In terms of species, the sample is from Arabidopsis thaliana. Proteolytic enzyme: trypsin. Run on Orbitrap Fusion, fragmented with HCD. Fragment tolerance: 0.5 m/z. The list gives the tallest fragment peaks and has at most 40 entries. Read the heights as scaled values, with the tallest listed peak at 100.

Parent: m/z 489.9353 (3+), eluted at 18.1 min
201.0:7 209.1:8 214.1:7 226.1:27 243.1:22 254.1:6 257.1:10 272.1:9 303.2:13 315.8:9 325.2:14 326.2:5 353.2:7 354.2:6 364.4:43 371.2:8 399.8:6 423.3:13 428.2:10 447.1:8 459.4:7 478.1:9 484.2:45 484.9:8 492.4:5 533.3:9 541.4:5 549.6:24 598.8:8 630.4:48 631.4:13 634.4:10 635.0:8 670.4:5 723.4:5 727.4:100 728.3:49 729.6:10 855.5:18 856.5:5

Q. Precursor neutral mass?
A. 1466.784 Da; that is (m/z − 1.00728) times 3.

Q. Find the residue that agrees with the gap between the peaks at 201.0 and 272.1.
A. The interval measures 71.1 and matches alanine (A), residue mass 71.0.

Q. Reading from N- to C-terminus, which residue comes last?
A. It is arginine (R).

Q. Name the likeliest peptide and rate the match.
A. EAAVNKKPPTEQR
Confidence: 99%
Not ruled out: none

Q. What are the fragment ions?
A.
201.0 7 b2+
209.1 8 unknown
214.1 7 unknown
226.1 27 unknown
243.1 22 b5++
254.1 6 b3-H2O+
257.1 10 unknown
272.1 9 b3+
303.2 13 y2+
315.8 9 y5++
325.2 14 unknown
326.2 5 unknown
353.2 7 b4-H2O+
354.2 6 unknown
364.4 43 y6++
371.2 8 unknown
399.8 6 unknown
423.3 13 y11+++
428.2 10 y7++
447.1 8 y12+++
459.4 7 b9-H2O++
478.1 9 unknown
484.2 45 precursor-H2O+++
484.9 8 unknown
492.4 5 y8++
533.3 9 y4+
541.4 5 unknown
549.6 24 y9++
598.8 8 y10++
630.4 48 y5+
631.4 13 y5+ M+1
634.4 10 y11++
635.0 8 unknown
670.4 5 unknown
723.4 5 b7-H2O+
727.4 100 y6+
728.3 49 y6+ M+1
729.6 10 unknown
855.5 18 y7+
856.5 5 y7+ M+1

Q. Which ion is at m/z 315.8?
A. The peak at m/z 315.8 is y5++: the last 5 residues (PTEQR), charge 2+.

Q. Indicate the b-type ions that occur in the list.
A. b2, b3 and b5.